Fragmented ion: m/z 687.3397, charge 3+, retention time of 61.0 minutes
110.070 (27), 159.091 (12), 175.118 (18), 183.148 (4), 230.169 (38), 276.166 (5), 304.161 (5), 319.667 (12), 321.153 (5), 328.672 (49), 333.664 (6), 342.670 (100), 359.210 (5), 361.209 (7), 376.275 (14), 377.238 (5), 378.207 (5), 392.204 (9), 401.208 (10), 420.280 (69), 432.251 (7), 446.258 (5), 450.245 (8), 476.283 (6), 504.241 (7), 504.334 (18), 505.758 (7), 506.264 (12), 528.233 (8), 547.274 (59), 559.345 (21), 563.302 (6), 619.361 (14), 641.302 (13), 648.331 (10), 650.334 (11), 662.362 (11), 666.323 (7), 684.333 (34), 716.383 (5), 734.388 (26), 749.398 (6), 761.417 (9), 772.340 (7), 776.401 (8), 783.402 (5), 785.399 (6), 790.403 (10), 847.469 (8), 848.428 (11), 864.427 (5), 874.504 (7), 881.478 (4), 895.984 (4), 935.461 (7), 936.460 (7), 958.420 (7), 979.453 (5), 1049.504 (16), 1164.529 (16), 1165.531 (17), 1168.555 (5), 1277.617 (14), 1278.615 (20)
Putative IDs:
1) [TMT6plex]-MAN[Deamidated]HVLDNSGEWSLTR (prob. 0.99)
Mods: a TMT 6/10/11-plex tag on the N-terminus and deamidation on N3 | Chemical formula: C85[13C]4H139N24[15N]O29S | Mass error: -1.1 ppm | Backbone bonds with an ion: 13 of 15 | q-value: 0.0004 | Source protein: Dephospho-CoA kinase domain-containing protein (Dcakd, Q8BHC4) | Position in protein: 171-186 | Precursor neutral mass: 2058.997 Da
Matched peaks: 110.070 imm(H), 159.091 imm(W), 175.118 y1, 230.169 intact tag, 276.166 y2, 333.664 b4-H2O(2+), 342.670 b4(2+), 361.209 b1, 392.204 b5(2+), 432.251 b2, 476.283 y4, 506.264 b7(2+), 547.274 b3, 662.362 y5, 666.323 b4-H2O, 684.333 b4, 783.402 b5, 848.428 y7, 935.461 y8, 936.460 y8 isotope, 1049.504 y9, 1164.529 y10, 1165.531 y10 isotope, 1277.617 y11, 1278.615 y11 isotope

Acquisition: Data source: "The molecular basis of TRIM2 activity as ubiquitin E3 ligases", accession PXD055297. Species in the dataset: Homo sapiens and Mus musculus. The study identifies ubiquitination substrates of the E3 ligase TRIM2 with ubiquitin-specific proximity labelling and TMT proteomics in transfected HEK293-T cells, maps TMEM106B ubiquitination sites and interactors, and profiles the full proteome of wild type versus TRIM2/TRIM3 double knockout mouse stem cell-derived neurons. The sample: method: TMT isobaric labelling, high pH reversed-phase fractionation, nanoLC-MS/MS DDA; fraction: fraction 10. The digestion used trypsin. Fragment ions were generated by HCD.